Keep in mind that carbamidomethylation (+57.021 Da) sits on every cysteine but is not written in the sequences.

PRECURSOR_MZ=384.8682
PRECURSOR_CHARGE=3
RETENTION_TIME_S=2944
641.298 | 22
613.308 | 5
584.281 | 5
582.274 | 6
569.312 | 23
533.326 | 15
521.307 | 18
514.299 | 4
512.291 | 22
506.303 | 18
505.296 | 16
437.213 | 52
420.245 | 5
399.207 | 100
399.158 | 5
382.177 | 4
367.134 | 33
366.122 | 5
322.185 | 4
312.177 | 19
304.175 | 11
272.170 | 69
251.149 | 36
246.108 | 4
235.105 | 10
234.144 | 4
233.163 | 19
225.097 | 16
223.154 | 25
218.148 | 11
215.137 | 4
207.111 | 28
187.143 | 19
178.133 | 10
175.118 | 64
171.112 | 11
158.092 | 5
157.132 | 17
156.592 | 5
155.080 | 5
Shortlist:
1. HLADFGLSHR (prob. 99%)
Mods: none
Cleavages seen: 8 of 9
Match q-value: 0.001
Residues the ladder does not order: H1-L2
Identified fragments: 399.207 (y3), 175.118 (y1), 437.213 (b4), 251.149 (b2), 223.154 (a2), 569.312 (y5), 641.298 (b6), 512.291 (y4), 312.177 (y2), 225.097 (internal-SH), 304.175 (b3-H2O), 171.112 (internal-GL), 158.092 (y1-NH3), 613.308 (a6), 584.281 (b5), 156.592 (y2²⁺), 382.177 (y3-NH3), 322.185 (b3)

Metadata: Digestion protease: trypsin. The experiment used Q Exactive as its mass spectrometer.